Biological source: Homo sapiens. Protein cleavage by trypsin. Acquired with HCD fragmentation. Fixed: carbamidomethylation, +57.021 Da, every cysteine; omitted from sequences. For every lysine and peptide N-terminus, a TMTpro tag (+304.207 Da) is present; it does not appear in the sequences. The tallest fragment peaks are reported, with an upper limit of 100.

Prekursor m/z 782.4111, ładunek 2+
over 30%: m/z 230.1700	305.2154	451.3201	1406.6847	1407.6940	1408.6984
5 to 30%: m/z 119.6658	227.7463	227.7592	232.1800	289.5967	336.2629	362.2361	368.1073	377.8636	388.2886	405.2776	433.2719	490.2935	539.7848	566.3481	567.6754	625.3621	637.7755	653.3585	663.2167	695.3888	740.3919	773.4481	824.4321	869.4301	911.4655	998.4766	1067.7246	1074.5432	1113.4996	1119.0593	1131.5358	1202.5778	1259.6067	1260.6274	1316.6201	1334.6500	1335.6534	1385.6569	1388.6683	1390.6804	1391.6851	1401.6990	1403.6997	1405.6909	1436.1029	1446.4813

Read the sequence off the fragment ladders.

Precursor m/z 782.4111 at 2+ works out to 1562.808 Da neutral mass.

Stepping through the y ions from the C-terminus, beginning from water plus a proton (19.018):
y1 451.3201: +432.3023 = K(+304.21)
y2 566.3481: +115.0280 = D
y3 695.3888: +129.0407 = E
y4 824.4321: +129.0433 = E
y5 911.4655: +87.0334 = S
y7 1131.5358: +220.0703 = possibly G + Y (order not shown)
y8 1202.5778: +71.0420 = A
Whole peptide (MH+) minus the last y ion: 361.24 = G with the terminal +304.21

Stepping through the b ions from the N-terminus, beginning from a proton (1.007):
b1 362.2361: +361.2288 = G with the terminal +304.21
b2 433.2719: +71.0358 = A
b3 490.2935: +57.0216 = G
b4 653.3585: +163.0650 = Y
b5 740.3919: +87.0334 = S
b6 869.4301: +129.0382 = E
b7 998.4766: +129.0465 = E
b8 1113.4996: +115.0230 = D
Between the last b ion and the whole peptide (MH+ - H2O): 432.30 = K(+304.21)

Peptide: GAGYSEEDK | calculated mass: 1562.807 Da.

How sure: near certain, 99%
Labelled peaks: cleaved tag at 305.22 | b1 at 362.24 | a2 at 405.28 | b2 at 433.27 | y1 at 451.32 | b3 at 490.29 | y2 at 566.35 | a4 at 625.36 | b4 at 653.36 | y3 at 695.39 | b5 at 740.39 | y4 at 824.43 | b6 at 869.43 | y5 at 911.47 | b7 at 998.48 | b8 at 1113.50 | y7 at 1131.54 | y8 at 1202.58